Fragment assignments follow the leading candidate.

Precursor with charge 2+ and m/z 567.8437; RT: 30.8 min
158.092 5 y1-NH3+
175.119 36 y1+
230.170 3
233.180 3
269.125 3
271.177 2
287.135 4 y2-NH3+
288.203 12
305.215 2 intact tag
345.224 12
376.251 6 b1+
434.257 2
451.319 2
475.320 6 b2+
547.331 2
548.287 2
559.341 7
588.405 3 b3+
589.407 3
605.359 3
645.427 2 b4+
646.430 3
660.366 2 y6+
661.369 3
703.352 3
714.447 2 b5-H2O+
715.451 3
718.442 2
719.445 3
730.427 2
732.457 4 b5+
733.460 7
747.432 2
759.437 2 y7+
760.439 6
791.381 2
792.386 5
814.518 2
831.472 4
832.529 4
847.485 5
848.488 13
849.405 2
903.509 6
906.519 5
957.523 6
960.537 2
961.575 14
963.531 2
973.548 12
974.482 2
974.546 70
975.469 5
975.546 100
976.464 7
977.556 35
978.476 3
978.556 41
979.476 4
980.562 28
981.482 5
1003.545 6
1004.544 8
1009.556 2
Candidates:
* (tmtpro)-AVLGSVER | 0.90
Chemical formula: C43[13C]7H88N12[15N]2O15
Theoretical neutral mass: 1133.6729 Da
Mass error: -0.1 ppm
Intensity explained: 13%
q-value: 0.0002
Observed mass: 1133.673 Da

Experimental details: Sample source (organism): Mus musculus. Sample conditions: extract: streptavidin-enriched biotinylated proteins; fraction: fraction 5. Proteolysis was carried out with trypsin. Fragmentation: HCD.